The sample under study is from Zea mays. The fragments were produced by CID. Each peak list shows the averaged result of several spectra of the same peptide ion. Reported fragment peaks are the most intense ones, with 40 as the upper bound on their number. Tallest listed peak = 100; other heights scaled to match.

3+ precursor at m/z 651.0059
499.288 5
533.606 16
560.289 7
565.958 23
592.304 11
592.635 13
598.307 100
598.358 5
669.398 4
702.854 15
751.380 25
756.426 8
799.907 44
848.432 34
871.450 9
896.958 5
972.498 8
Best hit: SAPPPPPPTHTDSAVNPLR
Estimated confidence: 0.99
Modified residues: none
Elemental formula: C86H135N25O27
Theoretical neutral mass: 1949.9959 Da
Matched intensity: 86%
Residues whose order the peaks leave open: S1-A2, P7-H10, N16-R19
Fragment annotation: 499.29: y4+; 565.96: y16+++; 598.31: y17+++; 598.36: y5+; 669.40: y6+; 702.85: y13++; 751.38: y14++; 756.43: y7+; 799.91: y15++; 848.43: y16++; 871.45: y8+; 896.96: y17++; 972.50: y9+